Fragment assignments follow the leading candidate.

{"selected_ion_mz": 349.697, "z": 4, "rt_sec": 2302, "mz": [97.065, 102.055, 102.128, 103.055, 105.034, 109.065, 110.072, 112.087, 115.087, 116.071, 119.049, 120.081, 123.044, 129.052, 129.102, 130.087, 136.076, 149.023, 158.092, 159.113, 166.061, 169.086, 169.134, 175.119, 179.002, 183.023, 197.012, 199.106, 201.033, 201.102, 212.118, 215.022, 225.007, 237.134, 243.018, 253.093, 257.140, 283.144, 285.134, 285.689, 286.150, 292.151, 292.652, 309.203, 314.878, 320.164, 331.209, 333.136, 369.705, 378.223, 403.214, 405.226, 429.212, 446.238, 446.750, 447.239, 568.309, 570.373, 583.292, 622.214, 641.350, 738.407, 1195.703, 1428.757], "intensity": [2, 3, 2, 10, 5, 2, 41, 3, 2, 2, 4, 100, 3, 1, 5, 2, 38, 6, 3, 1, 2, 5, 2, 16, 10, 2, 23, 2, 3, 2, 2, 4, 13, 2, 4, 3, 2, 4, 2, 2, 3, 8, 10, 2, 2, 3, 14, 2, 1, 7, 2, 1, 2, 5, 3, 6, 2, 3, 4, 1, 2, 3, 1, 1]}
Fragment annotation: 175.119 is y1, 403.214 is y3, 378.223 is y6(2+), 446.750 is y7(2+), 568.309 is y10(2+), 641.350 is b6, 738.407 is b7, 369.705 is b7(2+), 158.092 is y1-NH3, 237.134 is internal VH, 110.072 is imm. H, 112.087 is imm. R-NH3, 120.081 is imm. F
Best match: IFGSVHPVRPMR
Confidence: almost certain, 98%
Modified residues: none | Elemental formula: C63H102N20O14S | Bonds covered: 6 of 11 | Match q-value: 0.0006 | Protein match: Pentraxin-related protein PTX3 (PTX3, P26022) | Position in protein: 192-203 | Organism: Homo sapiens | Measured neutral mass: 1394.759 Da

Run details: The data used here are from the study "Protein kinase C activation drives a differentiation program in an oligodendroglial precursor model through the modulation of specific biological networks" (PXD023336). The material is from Homo sapiens. Recorded for this sample: strain: MO3.13 oligodendroglial cell line; material: cells; treatment: untreated control; medium: DMEM high glucose with 10% FBS. The digest was prepared with trypsin. The instrument in this experiment was Q Exactive; ions were fragmented by HCD.